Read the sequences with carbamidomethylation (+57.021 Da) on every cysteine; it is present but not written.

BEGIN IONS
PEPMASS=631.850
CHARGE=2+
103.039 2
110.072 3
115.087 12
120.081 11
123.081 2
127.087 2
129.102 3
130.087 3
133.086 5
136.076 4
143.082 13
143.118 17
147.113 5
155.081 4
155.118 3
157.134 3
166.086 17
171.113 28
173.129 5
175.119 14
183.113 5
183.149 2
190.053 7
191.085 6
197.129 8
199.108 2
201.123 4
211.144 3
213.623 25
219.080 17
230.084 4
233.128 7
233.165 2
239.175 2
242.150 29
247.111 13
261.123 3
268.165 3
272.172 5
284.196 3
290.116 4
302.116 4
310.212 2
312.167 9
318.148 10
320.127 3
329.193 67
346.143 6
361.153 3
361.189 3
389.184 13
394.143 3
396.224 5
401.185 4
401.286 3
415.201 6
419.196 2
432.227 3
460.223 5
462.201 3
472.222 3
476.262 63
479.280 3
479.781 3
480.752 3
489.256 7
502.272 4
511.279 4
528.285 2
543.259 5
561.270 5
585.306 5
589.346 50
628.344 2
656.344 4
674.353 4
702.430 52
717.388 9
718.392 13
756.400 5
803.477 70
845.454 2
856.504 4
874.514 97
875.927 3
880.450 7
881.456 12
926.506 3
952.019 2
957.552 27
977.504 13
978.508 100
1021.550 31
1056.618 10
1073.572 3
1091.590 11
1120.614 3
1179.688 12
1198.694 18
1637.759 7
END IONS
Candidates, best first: {"AAVM[Oxidation]ATLLFPGR": 0.99}
Mods: oxidation on M4 | Elemental formula: C57H95N15O15S | Share of listed intensity explained: 64% | Bonds covered: 9 of 11 | Protein's organism: Homo sapiens | Neutral mass: 1261.685 Da
Fragment matches: 874.514 y8, 803.477 y7, 329.193 y3, 476.262 y4, 702.430 y6, 589.346 y5, 1021.550 y9, 242.150 b3, 171.113 int AV, 957.552 y9-CH4SO, 219.080 int M[Oxidation]A, 143.118 int AV-CO, 175.119 y1, 143.082 b2, 389.184 b4, 247.111 int VM[Oxidation], 115.087 a2, 120.081 immonium F, 318.148 int AVM[Oxidation], 1056.618 y10-CH4SO, 312.167 y3-NH3, 191.085 int M[Oxidation]A-CO, 543.259 b6-H2O, 561.270 b6, 460.223 b5, 396.224 b5-CH4SO, 656.344 b7-H2O, 856.504 y8-H2O, 674.353 b7, 502.272 y9-H2O++, 302.116 int M[Oxidation]AT-H2O, 155.081 int PG, 511.279 y9++, 479.781 y9-CH4SO++ iso1, 479.280 y9-CH4SO++, 320.127 int M[Oxidation]AT, 432.227 a5, 1120.614 y10, 361.189 a4, 127.087 int PG-CO, 419.196 int VM[Oxidation]AT

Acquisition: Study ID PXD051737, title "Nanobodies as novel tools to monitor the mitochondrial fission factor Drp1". The material is from Homo sapiens. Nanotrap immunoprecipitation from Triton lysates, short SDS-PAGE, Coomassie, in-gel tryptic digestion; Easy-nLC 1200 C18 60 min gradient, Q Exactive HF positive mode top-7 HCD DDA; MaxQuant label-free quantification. The digesting enzyme was trypsin. Which instrument? Q Exactive HF. Fragments with a clear isotope pattern were recalculated as singly charged ions.